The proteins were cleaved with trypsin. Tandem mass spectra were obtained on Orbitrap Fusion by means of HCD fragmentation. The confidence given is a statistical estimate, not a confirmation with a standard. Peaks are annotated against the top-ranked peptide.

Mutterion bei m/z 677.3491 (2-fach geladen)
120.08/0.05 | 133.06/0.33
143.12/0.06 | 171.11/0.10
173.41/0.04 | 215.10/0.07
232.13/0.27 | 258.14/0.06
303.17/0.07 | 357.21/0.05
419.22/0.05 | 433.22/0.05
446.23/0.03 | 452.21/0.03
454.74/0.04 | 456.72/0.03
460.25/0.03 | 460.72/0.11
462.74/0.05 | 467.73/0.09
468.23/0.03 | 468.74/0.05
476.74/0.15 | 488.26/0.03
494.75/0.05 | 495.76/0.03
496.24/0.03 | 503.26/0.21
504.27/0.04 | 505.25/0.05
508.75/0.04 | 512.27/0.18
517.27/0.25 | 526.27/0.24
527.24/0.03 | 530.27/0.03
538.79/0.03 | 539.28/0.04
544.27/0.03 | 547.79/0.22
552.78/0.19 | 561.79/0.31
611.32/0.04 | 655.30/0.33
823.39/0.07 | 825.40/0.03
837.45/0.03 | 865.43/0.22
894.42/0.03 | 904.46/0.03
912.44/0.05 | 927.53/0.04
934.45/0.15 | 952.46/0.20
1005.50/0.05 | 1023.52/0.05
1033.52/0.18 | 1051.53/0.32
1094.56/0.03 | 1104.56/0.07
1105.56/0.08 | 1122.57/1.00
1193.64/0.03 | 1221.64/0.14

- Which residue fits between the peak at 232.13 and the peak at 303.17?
  A residue mass of 71.04, that of alanine (A), matches the observed gap of 71.04.

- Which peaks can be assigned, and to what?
  133.06 is y1 | 232.13 is y2 | 303.17 is y3 | 527.24 is b5 | 655.30 is b6 | 865.43 is b8 | 433.22 is b8^2+ | 952.46 is b9 | 476.74 is b9^2+ | 1051.53 is b10 | 526.27 is b10^2+ | 1122.57 is b11 | 561.79 is b11^2+ | 1221.64 is b12 | 611.32 is b12^2+ | 215.10 is y2-NH3 | 934.45 is b9-H2O | 467.73 is b9-H2O^2+ | 468.23 is b9-NH3^2+ | 1033.52 is b10-H2O | 517.27 is b10-H2O^2+ | 1104.56 is b11-H2O | 552.78 is b11-H2O^2+ | 1193.64 is a12 | 143.12 is int. VA-CO | 171.11 is int. VA | 258.14 is int. SVA | 357.21 is int. SVAV | 120.08 is Imm-F | 1105.56 is b11-H2O iso1

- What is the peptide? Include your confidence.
  GFANHQPLSVAVN
Match probability: 99%
Other contenders: nothing close

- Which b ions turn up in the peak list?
  b5, b6, b8, b9, b10, b11 and b12.